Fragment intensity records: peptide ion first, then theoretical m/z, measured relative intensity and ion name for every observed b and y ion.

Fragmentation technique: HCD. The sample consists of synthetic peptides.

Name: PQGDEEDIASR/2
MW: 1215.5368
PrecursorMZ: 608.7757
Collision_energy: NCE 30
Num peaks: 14
175.119 217 y1
226.119 949 b2
283.140 149 b3
333.188 138 y3
398.167 175 b4
446.272 223 y4
560.249 215 y10++
561.299 105 y5
690.342 93 y6
771.279 98 b7
819.384 233 y7
934.411 105 y8
991.433 999 y9
1119.491 170 y10

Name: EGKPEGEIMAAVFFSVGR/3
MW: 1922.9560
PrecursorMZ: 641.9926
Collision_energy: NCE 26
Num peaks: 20
175.119 130 y1
232.140 97 y2
331.209 97 y3
406.227 37 y7++
418.241 329 y4
486.229 103 b9++
521.747 258 b10++
557.266 295 b11++
565.309 596 y5
606.800 119 b12++
712.378 999 y6
727.326 88 b7
805.406 49 y15++
811.446 404 y7
840.410 200 b8
846.919 36 b16++
882.483 237 y8
953.520 174 y9
1113.525 260 b11
1212.593 127 b12

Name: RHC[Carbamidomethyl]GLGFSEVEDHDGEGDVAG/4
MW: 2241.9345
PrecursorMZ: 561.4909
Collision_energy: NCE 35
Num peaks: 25
147.076 999 y2
171.078 125 b4+++
227.603 115 b3++
294.167 327 b2
312.655 161 b5++
341.166 454 b6++
414.700 335 b7++
458.216 190 b8++
511.219 224 b4
522.738 508 b9++
572.272 143 b10++
624.303 366 b5
681.325 914 b6
694.307 103 b12++
696.285 93 y20+++
762.836 118 b13++
820.350 422 b14++
828.393 370 b7
848.860 107 b15++
913.382 128 b16++
941.892 177 b17++
999.406 902 b18++
1044.468 414 b9
1143.536 111 b10
1387.606 192 b12

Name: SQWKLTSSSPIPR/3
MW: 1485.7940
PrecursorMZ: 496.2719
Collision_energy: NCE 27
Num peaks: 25
175.119 23 y1
216.098 307 b2
241.658 358 y4++
272.172 219 y2
285.174 86 y5++
372.706 23 b6++
385.256 73 y3
402.177 32 b3
416.222 19 b7++
459.738 8 b8++
482.309 999 y4
503.254 8 b9++
530.272 7 b4
543.319 66 y10++
569.341 218 y5
636.359 273 y11++
643.356 38 b5
656.373 142 y6
743.405 119 y7
744.404 91 b6
831.436 50 b7
844.452 99 y8
918.468 48 b8
957.536 134 y9
1005.500 27 b9

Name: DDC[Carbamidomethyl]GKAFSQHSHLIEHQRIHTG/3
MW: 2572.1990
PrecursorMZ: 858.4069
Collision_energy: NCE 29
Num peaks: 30
231.061 88 b2
314.146 123 y3
391.092 180 b3
424.728 64 y7++
448.113 75 b4
545.791 77 y9++
576.208 85 b5
583.331 72 y5
602.333 67 y10++
617.251 124 b11++
647.245 153 b6
670.863 169 y11++
685.781 198 b12++
711.390 110 y6
714.379 166 y12++
742.323 214 b13++
782.908 229 y13++
798.865 185 b14++
848.449 381 y7
863.386 116 b15++
890.453 323 y15++
963.988 497 y16++
977.491 345 y8
999.506 999 y17++
1063.554 100 y18++
1090.575 347 y9
1092.064 304 y19++
1172.080 81 y20++
1203.659 122 y10
1340.718 71 y11

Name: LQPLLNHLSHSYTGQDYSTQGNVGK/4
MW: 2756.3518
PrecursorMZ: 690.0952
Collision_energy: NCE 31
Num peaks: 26
147.113 139 y1
204.134 360 y2
242.150 999 b2
301.666 27 y6++
303.203 127 y3
339.203 28 b3
352.190 75 y7++
395.706 28 y8++
417.246 92 y4
452.287 19 b4
474.267 579 y5
602.326 308 y6
677.815 26 y13++
703.373 539 y7
752.899 68 b13++
781.410 60 b14++
790.405 804 y8
839.410 108 y23+++
845.439 70 b15++
902.952 360 b16++
953.469 187 y9
984.484 33 b17++
1068.496 135 y10
1097.001 22 y20++
1253.576 65 y12
1354.623 69 y13

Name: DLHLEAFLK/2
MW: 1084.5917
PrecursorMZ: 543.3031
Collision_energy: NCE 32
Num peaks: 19
147.113 443 y1
229.118 26 b2
260.197 222 y2
304.176 2 y5++
340.174 6 b6++
366.177 490 b3
407.265 62 y3
413.708 6 b7++
429.248 999 y7++
478.302 91 y4
479.261 119 b4
485.790 132 y8++
607.345 187 y5
608.304 140 b5
679.341 364 b6
720.429 342 y6
826.409 257 b7
857.488 108 y7
939.493 42 b8

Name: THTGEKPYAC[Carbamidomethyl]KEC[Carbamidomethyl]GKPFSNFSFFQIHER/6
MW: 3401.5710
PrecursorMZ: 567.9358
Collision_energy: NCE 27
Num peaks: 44
175.119 145 y1
221.114 174 y3++
239.114 999 b2
277.656 113 y4++
304.162 221 y2
326.171 29 y7+++
327.664 20 b6++
340.162 154 b3
341.685 61 y5++
376.190 42 b7++
397.183 33 b4
404.205 61 y9+++
415.219 339 y6++
425.205 22 b11+++
441.220 785 y3
442.219 182 y10+++
457.722 28 b8++
468.219 54 b12+++
488.754 497 y7++
493.241 22 b9++
526.226 239 b5
532.270 997 y8++
552.604 159 y13+++
554.305 633 y4
573.256 47 b10++
583.268 83 b15+++
605.804 450 y9++
637.303 111 b11++
654.321 179 b6
662.825 98 y10++
667.653 84 y16+++
682.363 442 y5
693.652 95 b18+++
706.341 96 y11++
710.667 61 y17+++
731.667 41 b19+++
753.365 53 y18+++
780.689 54 b20+++
809.700 84 b21+++
828.402 104 y13++
829.432 220 y6
858.723 92 b22+++
976.500 54 y7
1063.532 52 y8

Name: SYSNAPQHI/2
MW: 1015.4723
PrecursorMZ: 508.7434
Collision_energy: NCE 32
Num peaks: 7
132.102 233 y1
251.103 372 b2
269.161 754 y2
494.272 859 y4
565.309 360 y5
679.352 390 y6
766.384 999 y7

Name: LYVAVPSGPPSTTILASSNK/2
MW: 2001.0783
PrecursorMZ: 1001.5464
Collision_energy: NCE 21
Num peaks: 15
277.155 59 b2
348.188 20 y3
376.223 121 b3
435.220 29 y4
447.260 533 b4
546.329 702 b5
619.341 22 y6
728.886 380 y15++
778.420 69 y16++
787.435 34 b8
813.938 27 y17++
863.473 24 y18++
1215.658 77 y12
1359.711 35 y14
1456.764 999 y15

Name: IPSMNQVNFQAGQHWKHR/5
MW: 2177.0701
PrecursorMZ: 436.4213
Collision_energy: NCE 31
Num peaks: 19
175.119 669 y1
211.144 178 b2
298.176 119 b3
312.178 346 y2
340.514 21 y8+++
382.209 296 y5++
429.217 158 b4
440.273 287 y3
474.749 339 y7++
510.268 999 y8++
543.260 224 b5
574.297 226 y9++
626.352 435 y4
647.831 174 y10++
671.318 297 b6
704.853 74 y11++
763.411 190 y5
948.491 76 y7
1019.528 41 y8